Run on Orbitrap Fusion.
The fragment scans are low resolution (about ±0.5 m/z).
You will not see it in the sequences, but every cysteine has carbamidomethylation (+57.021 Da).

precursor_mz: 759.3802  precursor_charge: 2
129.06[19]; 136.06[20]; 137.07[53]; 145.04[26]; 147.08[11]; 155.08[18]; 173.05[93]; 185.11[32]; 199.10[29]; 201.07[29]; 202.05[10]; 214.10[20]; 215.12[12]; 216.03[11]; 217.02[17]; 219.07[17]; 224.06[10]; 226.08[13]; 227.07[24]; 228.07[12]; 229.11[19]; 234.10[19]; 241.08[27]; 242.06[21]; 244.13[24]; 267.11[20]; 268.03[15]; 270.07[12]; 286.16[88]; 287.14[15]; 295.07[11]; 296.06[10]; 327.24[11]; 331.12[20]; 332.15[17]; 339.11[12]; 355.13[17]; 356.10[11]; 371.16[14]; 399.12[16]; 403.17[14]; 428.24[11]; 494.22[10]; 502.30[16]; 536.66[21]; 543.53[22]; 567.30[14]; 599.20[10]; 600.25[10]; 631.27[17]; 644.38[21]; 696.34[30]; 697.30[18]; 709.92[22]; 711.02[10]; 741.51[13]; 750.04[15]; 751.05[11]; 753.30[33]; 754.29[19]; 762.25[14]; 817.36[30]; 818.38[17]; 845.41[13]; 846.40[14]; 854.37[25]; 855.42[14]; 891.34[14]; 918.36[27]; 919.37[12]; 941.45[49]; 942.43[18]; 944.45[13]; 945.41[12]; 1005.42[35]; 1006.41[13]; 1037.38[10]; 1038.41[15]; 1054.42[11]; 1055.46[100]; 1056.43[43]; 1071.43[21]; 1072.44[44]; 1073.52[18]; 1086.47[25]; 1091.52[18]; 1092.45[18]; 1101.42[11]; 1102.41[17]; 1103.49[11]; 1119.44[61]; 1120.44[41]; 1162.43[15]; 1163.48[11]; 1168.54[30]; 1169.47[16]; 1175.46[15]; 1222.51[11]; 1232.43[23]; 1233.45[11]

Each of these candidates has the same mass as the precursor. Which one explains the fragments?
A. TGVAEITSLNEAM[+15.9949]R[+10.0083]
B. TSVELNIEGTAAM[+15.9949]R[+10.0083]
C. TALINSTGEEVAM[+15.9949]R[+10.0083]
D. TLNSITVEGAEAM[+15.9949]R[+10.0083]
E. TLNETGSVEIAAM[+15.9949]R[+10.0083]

C, namely TALINSTGEEVAM[+15.9949]R[+10.0083]. Series b and y, matched ions: 5 for A, 5 for B, 14 for C, 5 for D and 4 for E.

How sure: almost certain, 99%
Interpreted peaks:
ion	m/z
a2	145.04
b2-H2O	155.08
b2	173.05
y1	185.11
b3	286.16
y2	332.15
b4	399.12
y3	403.17
y4	502.30
y5	631.27
y7	817.36
y7 13C	818.38
y8	918.36
y8 13C	919.37
y9	1005.42
y9 13C	1006.41
y10-H2O	1101.42
y10-NH3	1102.41
y10-NH3 13C	1103.49
y10	1119.44
y10 13C	1120.44
b12-H2O	1168.54
b12-H2O 13C	1169.47
y11	1232.43
y11 13C	1233.45